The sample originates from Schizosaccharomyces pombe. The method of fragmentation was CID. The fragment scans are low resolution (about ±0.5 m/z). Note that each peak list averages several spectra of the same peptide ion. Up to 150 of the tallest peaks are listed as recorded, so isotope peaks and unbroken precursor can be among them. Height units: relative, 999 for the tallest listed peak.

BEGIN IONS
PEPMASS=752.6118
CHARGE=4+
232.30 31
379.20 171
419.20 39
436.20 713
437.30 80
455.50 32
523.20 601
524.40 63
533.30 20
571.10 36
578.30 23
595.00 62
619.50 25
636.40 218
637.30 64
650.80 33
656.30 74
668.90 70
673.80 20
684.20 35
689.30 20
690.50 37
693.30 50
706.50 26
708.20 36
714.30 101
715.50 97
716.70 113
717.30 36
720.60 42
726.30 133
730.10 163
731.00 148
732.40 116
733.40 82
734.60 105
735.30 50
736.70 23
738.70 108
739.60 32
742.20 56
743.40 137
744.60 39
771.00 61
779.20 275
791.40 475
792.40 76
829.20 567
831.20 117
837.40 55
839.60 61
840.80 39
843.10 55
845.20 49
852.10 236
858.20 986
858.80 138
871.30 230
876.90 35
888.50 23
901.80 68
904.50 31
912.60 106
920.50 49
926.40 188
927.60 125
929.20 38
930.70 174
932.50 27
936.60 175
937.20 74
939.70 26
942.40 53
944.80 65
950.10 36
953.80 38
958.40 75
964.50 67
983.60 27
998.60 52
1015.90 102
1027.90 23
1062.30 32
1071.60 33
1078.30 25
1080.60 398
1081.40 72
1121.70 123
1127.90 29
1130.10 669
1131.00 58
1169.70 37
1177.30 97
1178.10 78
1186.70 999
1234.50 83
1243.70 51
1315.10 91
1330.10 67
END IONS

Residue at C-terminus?
Arginine (R).

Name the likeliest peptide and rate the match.
VTAFVPHDGC(cam)LNFVDENDEVLLSGFGR
Probability: 99%

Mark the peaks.
y3 at 379.20; y4 at 436.20; y5 at 523.20; y6 at 636.40; y13++ at 726.30; y25+++ at 936.60; b13++ at 730.10; b14++ at 779.20; b17++ at 958.40; b18++ at 1015.90; b19++ at 1080.60; b20++ at 1130.10; b21++ at 1186.70; b24++ at 1315.10; y7-NH3 at 732.40; b22-H2O++ or b22-NH3++ at 1234.50; y4 iso1 at 437.30; y6 iso1 at 637.30

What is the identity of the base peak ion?
The ion observed at m/z 1186.70 is b21++. It represents the first 21 residues (VTAFVPHDGCLNFVDENDEVL), charge 2+.

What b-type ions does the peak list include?
b13, b14, b17, b18, b19, b20, b21 and b24.